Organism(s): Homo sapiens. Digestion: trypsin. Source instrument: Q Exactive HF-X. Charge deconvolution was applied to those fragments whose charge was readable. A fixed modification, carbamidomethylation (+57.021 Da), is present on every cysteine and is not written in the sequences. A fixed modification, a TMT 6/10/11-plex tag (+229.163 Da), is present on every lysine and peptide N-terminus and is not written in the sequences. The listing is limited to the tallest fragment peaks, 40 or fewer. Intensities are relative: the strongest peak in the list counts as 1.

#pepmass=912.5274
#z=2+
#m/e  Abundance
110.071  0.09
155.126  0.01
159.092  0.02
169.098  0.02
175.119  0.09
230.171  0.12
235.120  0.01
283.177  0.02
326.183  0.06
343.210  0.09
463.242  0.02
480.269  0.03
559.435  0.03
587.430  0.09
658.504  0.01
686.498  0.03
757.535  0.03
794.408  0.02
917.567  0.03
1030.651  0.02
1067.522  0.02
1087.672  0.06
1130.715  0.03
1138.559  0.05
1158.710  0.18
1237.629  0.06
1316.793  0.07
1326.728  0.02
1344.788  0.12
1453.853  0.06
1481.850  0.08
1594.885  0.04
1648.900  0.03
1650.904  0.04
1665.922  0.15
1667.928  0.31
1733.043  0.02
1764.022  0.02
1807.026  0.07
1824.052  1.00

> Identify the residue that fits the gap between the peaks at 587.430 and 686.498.
That is a gap of 99.068, so it matches valine (V) (residue mass 99.068).

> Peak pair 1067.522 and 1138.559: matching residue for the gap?
Difference 71.037, in line with alanine (A) (residue mass 71.037).

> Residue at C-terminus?
That is arginine (R).

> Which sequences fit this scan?
KVACIGAWHPAR
Posterior probability: 0.99

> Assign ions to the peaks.
175.119 y1, 343.210 y3, 480.269 y4, 794.408 y7, 1067.522 y9, 1138.559 y10, 1237.629 y11, 587.430 b1, 686.498 b2, 757.535 b3, 917.567 b4, 1030.651 b5, 1087.672 b6, 1158.710 b7, 1344.788 b8, 1481.850 b9, 326.183 y3-NH3, 463.242 y4-NH3, 559.435 a1, 658.504 a2, 1130.715 a7, 1316.793 a8, 1453.853 a9, 1824.052 parent, 110.071 imm(H), 159.092 imm(W), 230.171 cleaved tag

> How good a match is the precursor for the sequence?
The error is +0.5 ppm relative to the theoretical m/z of 912.5270.